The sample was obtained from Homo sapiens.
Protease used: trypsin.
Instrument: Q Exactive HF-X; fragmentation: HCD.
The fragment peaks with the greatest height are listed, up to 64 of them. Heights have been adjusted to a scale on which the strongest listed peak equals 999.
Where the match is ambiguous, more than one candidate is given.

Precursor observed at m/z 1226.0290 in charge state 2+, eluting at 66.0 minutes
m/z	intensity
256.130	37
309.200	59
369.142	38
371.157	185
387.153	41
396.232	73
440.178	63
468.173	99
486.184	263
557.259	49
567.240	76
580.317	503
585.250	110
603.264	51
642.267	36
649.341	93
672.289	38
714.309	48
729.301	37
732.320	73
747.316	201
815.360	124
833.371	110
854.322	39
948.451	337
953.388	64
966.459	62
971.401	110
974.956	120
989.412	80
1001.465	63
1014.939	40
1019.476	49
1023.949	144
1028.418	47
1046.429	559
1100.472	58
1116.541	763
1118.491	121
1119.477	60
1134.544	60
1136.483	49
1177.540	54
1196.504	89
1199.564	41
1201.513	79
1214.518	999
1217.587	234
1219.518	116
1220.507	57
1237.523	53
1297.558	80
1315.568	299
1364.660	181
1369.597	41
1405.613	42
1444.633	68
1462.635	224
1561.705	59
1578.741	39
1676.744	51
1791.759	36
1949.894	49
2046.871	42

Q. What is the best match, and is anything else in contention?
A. ETSSPGTDDVFTPAPSDS[Phospho]PSSQR[Label:13C(6)] (prob. 0.90)

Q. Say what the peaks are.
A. {"309.200": "y2+", "396.232": "y3+", "580.317": "y5+", "747.316": "y6+", "1046.429": "y9+", "1214.518": "y11+", "1315.568": "y12+", "1462.635": "y13+", "1561.705": "y14+", "1676.744": "y15+", "1791.759": "y16+", "2046.871": "y19+", "1023.949": "y19++", "989.412": "b10+", "1136.483": "b11+", "1237.523": "b12+", "1405.613": "b14+", "649.341": "y6-H3PO4+", "729.301": "y6-H2O+", "948.451": "y9-H3PO4+", "1028.418": "y9-H2O+", "1019.476": "y10-H3PO4+", "1116.541": "y11-H3PO4+", "1196.504": "y11-H2O+", "1217.587": "y12-H3PO4+", "1297.558": "y12-H2O+", "1364.660": "y13-H3PO4+", "1444.633": "y13-H2O+", "1578.741": "y15-H3PO4+", "974.956": "y19-H3PO4++", "1014.939": "y19-H2O++", "387.153": "b4-H2O+", "642.267": "b7-H2O+", "971.401": "b10-H2O+", "1219.518": "b12-H2O+", "256.130": "int. PGT", "371.157": "int. PGTD", "486.184": "int. PGTDD", "585.250": "int. PGTDDV"}

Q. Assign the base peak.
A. The peak at m/z 1214.518 is y11+: the last 11 residues (PAPSDSPSSQR), charge 1+.

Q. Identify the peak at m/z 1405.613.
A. m/z: 1405.613 | Ion: b14+ | Description: the first 14 residues (ETSSPGTDDVFTPA), charge 1+

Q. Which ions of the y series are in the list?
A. y2, y3, y5, y6, y9, y11, y12, y13, y14, y15, y16 and y19.